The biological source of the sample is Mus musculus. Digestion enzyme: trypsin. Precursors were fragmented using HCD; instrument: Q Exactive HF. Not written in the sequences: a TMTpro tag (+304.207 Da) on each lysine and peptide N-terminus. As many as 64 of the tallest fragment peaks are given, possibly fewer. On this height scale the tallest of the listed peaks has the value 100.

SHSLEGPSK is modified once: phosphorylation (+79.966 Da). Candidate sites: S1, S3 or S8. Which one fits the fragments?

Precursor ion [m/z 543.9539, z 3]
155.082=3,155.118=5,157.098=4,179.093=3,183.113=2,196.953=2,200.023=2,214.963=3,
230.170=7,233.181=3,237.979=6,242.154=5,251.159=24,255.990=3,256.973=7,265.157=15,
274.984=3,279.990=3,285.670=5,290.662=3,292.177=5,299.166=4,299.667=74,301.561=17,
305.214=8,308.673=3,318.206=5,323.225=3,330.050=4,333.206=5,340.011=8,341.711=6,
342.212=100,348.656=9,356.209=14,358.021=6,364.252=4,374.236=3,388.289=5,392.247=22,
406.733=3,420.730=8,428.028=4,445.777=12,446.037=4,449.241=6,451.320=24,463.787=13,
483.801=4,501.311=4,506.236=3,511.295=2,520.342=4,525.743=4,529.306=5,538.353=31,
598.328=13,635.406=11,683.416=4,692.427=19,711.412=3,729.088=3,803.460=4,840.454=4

Take b2++ at 265.157, b1+ at 392.247 and b2+ at 529.306: this evidence fits S3 and not S1. The site that agrees with y2+ at 538.353, y3+ at 635.406 and y4+ at 692.427 is S3 and not S8. The site of modification is S3; the peptide is SHS[+79.9663]LEGPSK.

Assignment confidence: 99%
Annotation:
  155.082 internal GP
  265.157 b2++
  299.667 b3-H3PO4++
  305.214 cleaved tag
  318.206 y3++
  348.656 b3++
  356.209 b4-H3PO4++
  364.252 a1+
  392.247 b1+
  420.730 b5-H3PO4++
  449.241 b6-H3PO4++
  451.320 y1+
  501.311 a2+
  511.295 parent-H3PO4+++
  520.342 y2-H2O+
  529.306 b2+
  538.353 y2+
  598.328 b3-H3PO4+
  635.406 y3+
  692.427 y4+
  711.412 b4-H3PO4+
  803.460 y5-H2O+
  840.454 b5-H3PO4+